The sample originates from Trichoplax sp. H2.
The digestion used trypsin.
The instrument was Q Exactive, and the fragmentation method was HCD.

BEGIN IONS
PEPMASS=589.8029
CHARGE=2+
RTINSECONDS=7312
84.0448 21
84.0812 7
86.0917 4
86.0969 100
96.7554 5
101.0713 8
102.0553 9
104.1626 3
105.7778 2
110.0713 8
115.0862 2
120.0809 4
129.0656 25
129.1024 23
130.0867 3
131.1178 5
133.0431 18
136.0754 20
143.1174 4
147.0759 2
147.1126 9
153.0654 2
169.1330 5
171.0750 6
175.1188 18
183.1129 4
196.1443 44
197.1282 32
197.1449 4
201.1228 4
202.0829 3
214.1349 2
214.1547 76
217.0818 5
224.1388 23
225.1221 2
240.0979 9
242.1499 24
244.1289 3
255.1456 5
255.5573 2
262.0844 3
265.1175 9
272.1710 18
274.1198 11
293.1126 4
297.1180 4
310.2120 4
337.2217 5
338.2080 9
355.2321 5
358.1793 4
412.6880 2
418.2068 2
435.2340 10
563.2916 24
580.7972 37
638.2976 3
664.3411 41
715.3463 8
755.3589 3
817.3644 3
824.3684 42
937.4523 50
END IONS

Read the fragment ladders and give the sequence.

For precursor m/z 589.8029 and charge 2+: neutral mass 1177.591 Da.

y ladder from the C-terminus, baseline water + proton = 19.018:
y1 175.1188: +156.1010 = R
y2 272.1710: +97.0522 = P
y3 435.2340: +163.0630 = Y
y(n) 563.2916: +128.0576 = a gap that fits Q, or A + G (order open)
y(n) 664.3411: +101.0495 = T
y(n) 824.3684: +160.0273 = C(+57.02)
y(n) 937.4523: +113.0839 = L/I
The gap from the last y ion to the whole peptide (MH+) is 241.15, which corresponds to a gap that fits L/I + Q (order open)

b ladder as read from the N-terminus, with a proton (1.007) as the base:
b2 242.1499: +241.1426 = a gap that fits L/I + Q (order open)
b3 355.2321: +113.0822 = L/I

These steps get as far as {241.1426}LC(cam)T{128.0576}YPR, leaving the gaps open. Read L as L or I.

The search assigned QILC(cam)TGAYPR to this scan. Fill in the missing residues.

241.1426: QI, 241.143 by calculation
128.0576: GA, 128.059 by calculation
Total: 1177.591 Da calculated, 1177.591 Da from the precursor.

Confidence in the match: 99%
Peak identities: 84.0448: imm Q-NH3, 86.0969: imm L/I, 101.0713: a1, 129.0656: internal-GA, 133.0431: imm C(cam), 136.0754: imm Y, 175.1188: y1, 214.1547: a2, 224.1388: b2-H2O, 225.1221: b2-NH3, 242.1499: b2, 255.1456: y2-NH3, 262.0844: internal-C(cam)T, 272.1710: y2, 274.1198: internal-LC(cam), 337.2217: b3-H2O, 338.2080: b3-NH3, 355.2321: b3, 412.6880: y7++, 418.2068: y3-NH3, 435.2340: y3, 563.2916: y5, 580.7972: precursor-H2O++, 664.3411: y6, 824.3684: y7, 937.4523: y8